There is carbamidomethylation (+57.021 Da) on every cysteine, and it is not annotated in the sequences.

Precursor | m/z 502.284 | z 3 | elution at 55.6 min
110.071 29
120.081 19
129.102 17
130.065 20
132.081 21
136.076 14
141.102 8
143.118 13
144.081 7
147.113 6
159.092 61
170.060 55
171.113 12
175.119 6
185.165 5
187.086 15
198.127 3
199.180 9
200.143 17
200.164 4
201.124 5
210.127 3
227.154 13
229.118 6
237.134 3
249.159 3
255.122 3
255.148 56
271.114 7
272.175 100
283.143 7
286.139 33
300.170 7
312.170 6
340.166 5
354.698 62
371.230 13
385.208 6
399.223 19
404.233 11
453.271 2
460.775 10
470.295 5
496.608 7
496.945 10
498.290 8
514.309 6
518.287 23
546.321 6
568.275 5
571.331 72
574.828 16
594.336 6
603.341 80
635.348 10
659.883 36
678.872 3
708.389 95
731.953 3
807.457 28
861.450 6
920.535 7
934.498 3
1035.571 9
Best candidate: WIGLDLVHGK[GG]PR (99%)
Monoisotopic mass: 1503.8310 Da
Explained intensity: 71%
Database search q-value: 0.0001
Protein: T-complex protein 1 subunit alpha (Tcp1, P11983)
Residues: 485-496
Taxon: Mus musculus
Observed mass: 1503.830 Da
Stretches of unproven order: none
Fragment annotation: {"175.12": "y1", "272.18": "y2", "514.31": "y3", "571.33": "y4", "708.39": "y5", "354.70": "y5++", "807.46": "y6", "404.23": "y6++", "920.54": "y7", "460.78": "y7++", "1035.57": "y8", "518.29": "y8++", "574.83": "y9++", "603.34": "y10++", "659.88": "y11++", "300.17": "b2", "255.15": "y2-NH3", "594.34": "y10-H2O++", "496.61": "prec-NH3+++", "143.12": "IG-CO internal", "171.11": "IG internal", "201.12": "LD-CO internal", "229.12": "LD internal", "237.13": "VH internal", "286.14": "GLD internal", "399.22": "IGLD internal", "110.07": "H immonium", "159.09": "W immonium", "496.95": "prec-NH3+++ isotope"}

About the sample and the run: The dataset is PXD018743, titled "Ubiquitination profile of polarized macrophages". The biological material was derived from Mus musculus. Conditions of this sample: material: macrophages; treatment: vehicle (PBS); extract: K-ε-GG ubiquitin remnant peptide enrichment. The proteins had been digested by trypsin. Instrument = Q Exactive; fragmentation = HCD.